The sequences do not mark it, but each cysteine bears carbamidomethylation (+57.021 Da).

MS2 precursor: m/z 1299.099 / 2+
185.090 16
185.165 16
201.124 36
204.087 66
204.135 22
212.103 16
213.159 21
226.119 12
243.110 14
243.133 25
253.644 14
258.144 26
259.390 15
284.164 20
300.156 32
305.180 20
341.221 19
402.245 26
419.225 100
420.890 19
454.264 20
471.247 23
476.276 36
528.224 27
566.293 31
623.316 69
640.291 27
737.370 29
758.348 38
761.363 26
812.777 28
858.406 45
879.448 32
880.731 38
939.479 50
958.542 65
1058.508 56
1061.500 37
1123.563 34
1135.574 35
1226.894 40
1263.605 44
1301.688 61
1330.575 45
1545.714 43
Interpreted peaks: 204.14 y(2) +GK; 305.18 y(3) +T; 419.23 y(5) +GG; 566.29 y(6) +F; 623.32 y(7) +G; 1330.58 y(14)
Ranking:
1. VGWSTLNASHDVGTDAESFGFGGTGK (0.60)
Precursor neutral mass: 2596.183 Da

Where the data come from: This one is from Schistosoma mansoni. Sample details: material: male head; time: adult, 45 days after mouse infection; sex: male. Digestion enzyme: trypsin.